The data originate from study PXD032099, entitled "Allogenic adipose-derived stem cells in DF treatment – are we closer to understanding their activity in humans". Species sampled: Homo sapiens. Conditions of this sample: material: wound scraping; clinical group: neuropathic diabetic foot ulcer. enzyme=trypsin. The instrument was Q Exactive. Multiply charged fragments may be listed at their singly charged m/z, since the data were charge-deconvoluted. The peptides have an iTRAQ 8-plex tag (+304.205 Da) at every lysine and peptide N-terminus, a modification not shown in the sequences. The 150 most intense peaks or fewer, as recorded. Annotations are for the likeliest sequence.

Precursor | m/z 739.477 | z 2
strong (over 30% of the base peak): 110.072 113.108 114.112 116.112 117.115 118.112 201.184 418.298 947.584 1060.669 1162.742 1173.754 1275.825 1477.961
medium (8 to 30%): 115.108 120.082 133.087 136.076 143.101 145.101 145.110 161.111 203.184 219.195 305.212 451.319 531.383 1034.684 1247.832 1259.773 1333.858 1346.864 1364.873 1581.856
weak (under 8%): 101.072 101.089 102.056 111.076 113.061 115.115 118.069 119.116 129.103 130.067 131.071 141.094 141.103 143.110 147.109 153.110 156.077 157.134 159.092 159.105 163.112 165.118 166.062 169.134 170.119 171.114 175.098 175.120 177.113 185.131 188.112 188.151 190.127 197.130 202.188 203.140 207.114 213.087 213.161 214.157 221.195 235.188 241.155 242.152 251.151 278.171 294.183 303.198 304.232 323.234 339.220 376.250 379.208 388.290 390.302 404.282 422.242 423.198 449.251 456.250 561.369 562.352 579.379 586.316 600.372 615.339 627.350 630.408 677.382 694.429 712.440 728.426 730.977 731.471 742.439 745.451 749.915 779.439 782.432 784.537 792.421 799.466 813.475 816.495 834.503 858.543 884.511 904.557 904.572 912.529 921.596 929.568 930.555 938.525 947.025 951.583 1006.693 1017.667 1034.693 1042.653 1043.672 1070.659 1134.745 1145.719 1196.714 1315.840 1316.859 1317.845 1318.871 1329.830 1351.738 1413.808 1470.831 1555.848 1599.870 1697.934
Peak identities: Imm-Q at 101.072 | Imm-H at 110.072 | Imm-H iso1 at 111.076 | tag reporter at 113.108 | tag reporter at 114.112 | tag reporter at 115.108 | tag reporter at 115.115 | tag reporter at 116.112 | tag reporter at 117.115 | tag reporter at 118.112 | tag reporter at 119.116 | y2-H2O at 185.131 | y2 at 203.140 | whole tag at 305.212 | int. HLQ at 379.208 | a1 at 390.302 | b1 at 418.298 | b2 at 531.383 | y6 at 694.429 | int. PRHLQL at 745.451 | b4 at 784.537 | b5-NH3 at 904.572 | b5 at 921.596 | y8-NH3 at 930.555 | y8 at 947.584 | a6 at 1006.693 | b6 at 1034.684 | y9 at 1060.669 | a7 at 1134.745 | b7-NH3 at 1145.719 | b7 at 1162.742 | a8 at 1247.832 | b8 at 1275.825 | a9 at 1318.871 | b9-NH3 at 1329.830 | b9 at 1346.864 | parent at 1477.961
Ranked matches: {"IIPRHLQLAI": "99%"}
Calculated mass: 1476.9447 Da; Matched intensity: 55%; Order not fixed by the main ion series: P3-R4